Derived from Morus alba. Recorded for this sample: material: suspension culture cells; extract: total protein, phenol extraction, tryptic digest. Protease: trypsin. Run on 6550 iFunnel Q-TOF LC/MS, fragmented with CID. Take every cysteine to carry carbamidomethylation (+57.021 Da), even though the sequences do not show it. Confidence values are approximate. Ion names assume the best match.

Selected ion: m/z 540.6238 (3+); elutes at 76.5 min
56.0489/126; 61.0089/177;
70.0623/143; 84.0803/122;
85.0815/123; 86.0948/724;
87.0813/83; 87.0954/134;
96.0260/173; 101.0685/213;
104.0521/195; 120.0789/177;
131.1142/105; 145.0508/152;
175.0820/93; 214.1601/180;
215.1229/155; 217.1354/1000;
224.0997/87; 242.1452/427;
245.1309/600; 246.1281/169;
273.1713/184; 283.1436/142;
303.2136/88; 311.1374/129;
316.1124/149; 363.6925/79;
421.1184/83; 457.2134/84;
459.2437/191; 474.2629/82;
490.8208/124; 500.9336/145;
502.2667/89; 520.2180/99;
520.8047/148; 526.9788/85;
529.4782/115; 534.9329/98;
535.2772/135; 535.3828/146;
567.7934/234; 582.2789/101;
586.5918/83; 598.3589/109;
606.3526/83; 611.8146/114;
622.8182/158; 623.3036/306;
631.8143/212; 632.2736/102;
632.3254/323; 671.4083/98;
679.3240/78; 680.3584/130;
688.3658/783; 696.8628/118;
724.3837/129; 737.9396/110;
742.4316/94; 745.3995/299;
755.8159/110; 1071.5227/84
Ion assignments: 303.2136 y(2) +KR, 273.1713 y(4)(2+) +LE, 502.2667 y(8)(2+), 567.7934 y(9)(2+) +M, 631.8143 y(10)(2+) +Q, 688.3658 y(11)(2+) +I, 459.2437 y(11)(3+), 245.1309 b(2) +ML, 622.8182 y(10)-18(2+), 623.3036 y(10)-17(2+), 217.1354 a(2), 84.0803 imm K-17, 86.0948 imm L/I, 104.0521 imm M
Candidate peptides:
#1 MLIQMVETELEKR: 0.95
Monoisotopic mass: 1618.8422 Da
Error: +4.5 ppm
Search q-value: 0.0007
Source protein: Pyrophosphate--fructose 6-phosphate 1-phosphotransferase subunit beta (PFP-BETA, W9RHD5)
Location: 407-419
Order not fixed by the main ion series: M1-L2, V6-E9, L10-E11, K12-R13